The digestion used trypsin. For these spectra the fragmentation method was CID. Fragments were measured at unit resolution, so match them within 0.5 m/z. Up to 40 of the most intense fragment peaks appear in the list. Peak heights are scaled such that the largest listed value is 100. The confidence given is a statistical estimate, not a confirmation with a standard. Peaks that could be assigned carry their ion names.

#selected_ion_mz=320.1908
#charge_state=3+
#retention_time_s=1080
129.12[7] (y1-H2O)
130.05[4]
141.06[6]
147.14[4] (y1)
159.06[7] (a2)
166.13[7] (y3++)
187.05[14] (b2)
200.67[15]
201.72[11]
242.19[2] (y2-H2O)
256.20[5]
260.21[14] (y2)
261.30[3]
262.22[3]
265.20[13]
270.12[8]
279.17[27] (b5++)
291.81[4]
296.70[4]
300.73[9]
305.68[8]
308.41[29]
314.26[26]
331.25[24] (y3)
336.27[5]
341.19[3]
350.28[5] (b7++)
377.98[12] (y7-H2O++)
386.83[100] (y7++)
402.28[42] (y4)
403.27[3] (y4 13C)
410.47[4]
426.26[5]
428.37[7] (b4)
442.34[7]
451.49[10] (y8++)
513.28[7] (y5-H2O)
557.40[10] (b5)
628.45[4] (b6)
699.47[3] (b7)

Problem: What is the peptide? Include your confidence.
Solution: GEKLEAAIK [near certain]